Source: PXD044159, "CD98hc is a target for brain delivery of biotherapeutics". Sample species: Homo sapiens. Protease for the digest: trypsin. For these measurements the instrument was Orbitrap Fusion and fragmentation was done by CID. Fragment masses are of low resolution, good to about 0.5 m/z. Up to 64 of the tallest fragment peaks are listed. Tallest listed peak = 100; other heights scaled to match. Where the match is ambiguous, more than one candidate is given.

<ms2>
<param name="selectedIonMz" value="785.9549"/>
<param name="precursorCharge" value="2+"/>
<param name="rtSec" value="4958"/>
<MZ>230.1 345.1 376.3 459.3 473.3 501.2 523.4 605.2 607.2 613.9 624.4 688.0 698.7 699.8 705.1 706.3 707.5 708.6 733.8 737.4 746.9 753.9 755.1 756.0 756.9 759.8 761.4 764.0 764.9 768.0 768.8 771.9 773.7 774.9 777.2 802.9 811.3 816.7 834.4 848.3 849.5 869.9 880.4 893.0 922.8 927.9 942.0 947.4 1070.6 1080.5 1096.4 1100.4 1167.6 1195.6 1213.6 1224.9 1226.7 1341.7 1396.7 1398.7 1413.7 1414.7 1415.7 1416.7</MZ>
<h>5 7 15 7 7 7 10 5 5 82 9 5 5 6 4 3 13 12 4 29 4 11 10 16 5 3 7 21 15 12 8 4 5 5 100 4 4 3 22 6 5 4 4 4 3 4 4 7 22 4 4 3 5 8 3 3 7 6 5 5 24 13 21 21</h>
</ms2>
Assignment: [TMT6plex]-DRGFELTFK[TMT6plex], probability 0.99
Modifications: a TMT 6/10/11-plex tag on the N-terminus and a TMT 6/10/11-plex tag on K9
Formula: C67[13C]8H117N15[15N]2O19
Mass error: +2.0 ppm
Taxon: Homo sapiens
Measured neutral mass: 1569.895 Da
Order not shown by the fragments: G3-E5
Fragment annotation: 345.1 b1, 376.3 y1, 473.3 a2, 501.2 b2, 523.4 y2, 613.9 y8(2+), 624.4 y3, 737.4 y4, 777.2 p-18(2+), 834.4 b5, 947.4 b6, 1070.6 y7, 1167.6 a8, 1195.6 b8, 1226.7 y8